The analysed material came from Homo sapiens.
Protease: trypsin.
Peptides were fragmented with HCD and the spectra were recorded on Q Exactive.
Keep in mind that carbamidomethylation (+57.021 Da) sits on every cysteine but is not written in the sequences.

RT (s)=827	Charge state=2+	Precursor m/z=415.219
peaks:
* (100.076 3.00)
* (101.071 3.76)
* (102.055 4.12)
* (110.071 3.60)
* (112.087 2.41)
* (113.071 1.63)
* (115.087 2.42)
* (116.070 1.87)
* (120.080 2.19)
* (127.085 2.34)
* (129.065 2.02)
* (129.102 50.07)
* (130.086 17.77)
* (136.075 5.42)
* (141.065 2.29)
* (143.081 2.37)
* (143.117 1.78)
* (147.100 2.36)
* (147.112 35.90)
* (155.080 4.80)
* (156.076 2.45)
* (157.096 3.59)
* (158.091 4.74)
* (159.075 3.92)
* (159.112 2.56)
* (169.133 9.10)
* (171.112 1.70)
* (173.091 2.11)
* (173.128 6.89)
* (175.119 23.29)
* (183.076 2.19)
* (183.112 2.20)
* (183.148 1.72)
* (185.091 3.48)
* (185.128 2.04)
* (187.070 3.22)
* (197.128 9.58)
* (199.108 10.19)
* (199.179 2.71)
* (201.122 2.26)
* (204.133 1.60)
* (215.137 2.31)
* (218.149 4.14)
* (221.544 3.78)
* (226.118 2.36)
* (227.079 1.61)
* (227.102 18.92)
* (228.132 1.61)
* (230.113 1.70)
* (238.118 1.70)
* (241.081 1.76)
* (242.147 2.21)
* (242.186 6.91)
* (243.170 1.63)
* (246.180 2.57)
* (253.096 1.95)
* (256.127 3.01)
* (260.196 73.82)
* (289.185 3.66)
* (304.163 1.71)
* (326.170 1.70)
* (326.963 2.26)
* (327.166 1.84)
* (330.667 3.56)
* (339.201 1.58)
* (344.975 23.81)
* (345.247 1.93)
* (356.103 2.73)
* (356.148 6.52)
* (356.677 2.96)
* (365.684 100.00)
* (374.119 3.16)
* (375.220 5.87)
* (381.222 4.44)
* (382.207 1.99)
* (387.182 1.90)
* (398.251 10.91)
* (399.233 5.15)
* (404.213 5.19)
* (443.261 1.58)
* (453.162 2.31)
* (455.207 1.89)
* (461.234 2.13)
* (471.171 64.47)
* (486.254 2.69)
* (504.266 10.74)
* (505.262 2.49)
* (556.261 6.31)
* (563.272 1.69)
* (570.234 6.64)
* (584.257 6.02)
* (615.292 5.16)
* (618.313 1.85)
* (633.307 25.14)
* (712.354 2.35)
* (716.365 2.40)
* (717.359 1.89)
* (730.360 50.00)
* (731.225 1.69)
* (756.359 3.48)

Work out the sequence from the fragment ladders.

Since the precursor at m/z 415.219 has charge 2+, its neutral mass is 828.423 Da.

y ions: C-terminus first, starting mass water plus a proton (19.018):
y1 147.112: +128.094 = K
y2 260.196: +113.084 = L/I
y3 375.220: +115.024 = D
y4 504.266: +129.046 = E
y5 633.307: +129.041 = E
y6 730.360: +97.053 = P
From the final y ion to the whole peptide (MH+): 99.07 = V

Reading the b ions from the N-terminus, with a proton (1.007) as the start:
b2 197.128: +196.121 = a gap (could be P + V, in either order)
b3 326.170: +129.042 = E
b4 455.207: +129.037 = E
b5 570.234: +115.027 = D
Going from the last b ion to the whole peptide (MH+ minus water): 241.19 = a gap (could be K + L/I, in either order)

VPEEDLK matches; calculated mass 828.423 Da. These steps cannot tell L from I.

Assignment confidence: 0.99
Peak labels: 147.11 y1, 260.20 y2, 375.22 y3, 504.27 y4, 633.31 y5, 730.36 y6, 365.68 y6(2+), 197.13 b2, 326.17 b3, 455.21 b4, 570.23 b5, 129.10 y1-H2O, 130.09 y1-NH3, 242.19 y2-H2O, 243.17 y2-NH3, 486.25 y4-H2O, 615.29 y5-H2O, 712.35 y6-H2O, 356.68 y6-H2O(2+), 169.13 a2, 199.11 int PE-CO, 227.10 int PE, 374.12 int EED, 471.17 int PEED, 584.26 int PEEDL, 102.06 E immonium